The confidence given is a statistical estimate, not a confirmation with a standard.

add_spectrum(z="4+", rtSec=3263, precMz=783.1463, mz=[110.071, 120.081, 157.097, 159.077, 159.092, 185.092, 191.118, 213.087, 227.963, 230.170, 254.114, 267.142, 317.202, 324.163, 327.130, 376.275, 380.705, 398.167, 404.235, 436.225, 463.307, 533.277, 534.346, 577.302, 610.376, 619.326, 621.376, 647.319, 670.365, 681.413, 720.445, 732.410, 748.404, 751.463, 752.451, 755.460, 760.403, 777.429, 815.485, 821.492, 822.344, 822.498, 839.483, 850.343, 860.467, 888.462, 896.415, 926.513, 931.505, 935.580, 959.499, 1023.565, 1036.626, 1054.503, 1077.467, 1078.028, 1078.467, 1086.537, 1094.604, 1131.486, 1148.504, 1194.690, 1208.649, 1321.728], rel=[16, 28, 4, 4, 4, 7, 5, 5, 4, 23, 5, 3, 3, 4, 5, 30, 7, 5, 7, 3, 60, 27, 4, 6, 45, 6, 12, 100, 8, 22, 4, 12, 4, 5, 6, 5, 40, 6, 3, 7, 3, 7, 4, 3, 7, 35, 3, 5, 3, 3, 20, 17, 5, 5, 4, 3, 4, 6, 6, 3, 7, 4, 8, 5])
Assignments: 376.275 [y_1+ +K[TMT6plex]], 463.307 [y_2+ +S], 610.376 [y_3+ +F], 681.413 [y_4+ +A], 752.451 [y_5+ +A], 839.483 [y_6+ +S], 926.513 [y_7+ +S], 1023.565 [y_8+ +P], 1094.604 [y_9+ +A], 1208.649 [y_10+ +N], 1321.728 [y_11+ +L], 317.202 [b_1+ +[TMT6plex]-S], 404.235 [b_2+ +S], 533.277 [b_3+ +E], 647.319 [b_4+ +N], 760.403 [b_5+ +L], 888.462 [b_6+ +Q], 959.499 [b_7+ +A], 896.415 [b_15-NH3++], 619.326 [a_4+], 732.410 [a_5+], 860.467 [a_6+], 931.505 [a_7+], 157.097 [int(PS-CO)], 159.077 [int(SA)], 185.092 [int(PS)], 213.087 [int(PD)], 327.130 [int(PDN)], 398.167 [int(APDN)], 110.071 [immonium H], 120.081 [immonium F], 230.170 [whole tag]
Match: [TMT6plex]-SSENLQAPDNANNSHLNAPSSAAFSK[TMT6plex] [0.99]
PTMs: a TMT 6/10/11-plex tag on the N-terminus and a TMT 6/10/11-plex tag on K26 | Elemental formula: C126[13C]8H211N37[15N]2O47 | Mass error: +1.0 ppm | Explained intensity: 78% | Backbone bonds with an ion: 18 of 25 | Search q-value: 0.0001 | Measured neutral mass: 3128.556 Da | Residues the ladder does not order: P8-H15

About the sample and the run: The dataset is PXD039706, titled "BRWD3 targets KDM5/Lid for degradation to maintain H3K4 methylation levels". Species sampled: Drosophila melanogaster. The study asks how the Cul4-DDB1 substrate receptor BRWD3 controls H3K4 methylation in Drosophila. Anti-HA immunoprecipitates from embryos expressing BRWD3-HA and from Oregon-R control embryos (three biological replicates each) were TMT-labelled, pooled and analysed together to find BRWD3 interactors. Recorded for this sample: material: embryos; time: 18-24 h after egg laying; extract: anti-HA immunoprecipitation; mixed conditions: BRWD3-HA IP and Oregon-R control IP, 3 replicates each. The digesting enzyme was trypsin. These are HCD spectra acquired on Orbitrap Fusion.